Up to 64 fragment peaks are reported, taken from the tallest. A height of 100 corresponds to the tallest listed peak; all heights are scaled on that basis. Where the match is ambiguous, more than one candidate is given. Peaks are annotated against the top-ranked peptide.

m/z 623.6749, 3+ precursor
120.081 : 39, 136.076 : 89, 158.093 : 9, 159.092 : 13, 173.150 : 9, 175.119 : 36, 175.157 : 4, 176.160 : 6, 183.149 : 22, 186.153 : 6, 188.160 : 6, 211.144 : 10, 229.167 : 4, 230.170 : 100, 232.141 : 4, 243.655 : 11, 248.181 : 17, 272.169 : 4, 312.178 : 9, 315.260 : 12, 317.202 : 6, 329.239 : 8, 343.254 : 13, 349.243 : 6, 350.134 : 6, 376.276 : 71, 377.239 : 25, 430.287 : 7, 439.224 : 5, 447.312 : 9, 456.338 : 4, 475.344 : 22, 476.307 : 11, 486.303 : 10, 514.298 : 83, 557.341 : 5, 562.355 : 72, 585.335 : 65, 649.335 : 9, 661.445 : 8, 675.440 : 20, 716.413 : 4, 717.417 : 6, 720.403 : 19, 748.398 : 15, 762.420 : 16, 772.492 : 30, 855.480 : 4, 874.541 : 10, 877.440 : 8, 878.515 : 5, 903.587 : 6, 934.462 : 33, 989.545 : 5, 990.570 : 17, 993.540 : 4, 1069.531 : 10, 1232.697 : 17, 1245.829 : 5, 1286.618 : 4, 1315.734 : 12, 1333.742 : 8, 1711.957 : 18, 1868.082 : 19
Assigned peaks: 120.081 [F immonium] | 136.076 [Y immonium] | 159.092 [W immonium] | 183.149 [PL-CO internal] | 211.144 [PL internal] | 230.170 [tag ion] | 349.243 [a_1+] | 350.134 [YEG internal] | 376.276 [y_1+] | 377.239 [b_1+] | 439.224 [b_5++] | 486.303 [a_2+] | 514.298 [b_2+] | 557.341 [a_3+] | 562.355 [y_2+] | 585.335 [b_3+] | 675.440 [y_3+] | 720.403 [a_4+] | 748.398 [b_4+] | 772.492 [y_4+] | 877.440 [b_5+] | 934.462 [b_6+]
Peptide: [TMT6plex]-FHAYEGYPLWK[TMT6plex] (secure)
Mods: a TMT 6/10/11-plex tag on the N-terminus and a TMT 6/10/11-plex tag on K11 | Theoretical neutral mass: 1868.0027 Da | Precursor mass error: +0.1 ppm | Explained intensity: 65% | Backbone bonds with an ion: 10 of 10 | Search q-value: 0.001 | Stretches of unproven order: none

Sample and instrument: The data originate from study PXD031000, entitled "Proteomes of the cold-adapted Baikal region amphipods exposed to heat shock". Whole animals (pooled for small species); reduction with TCEP, alkylation with IAA, trypsin digestion and TMT 10-plex labelling on SP3 beads; nano-UPLC C18 150-min gradient, chip-based ESI, Q Exactive HCD. Conditions of this sample: organism: Eulimnogammarus verrucosus; material: whole body; mixed conditions: heat shock (24.6 °C, 24 h), control 6 °C before and after exposition, pooled reference. The sample was digested using trypsin. Instrument used: Q Exactive. The peak lists were processed by MaxQuant, which moves fragments of known charge to their 1+ m/z.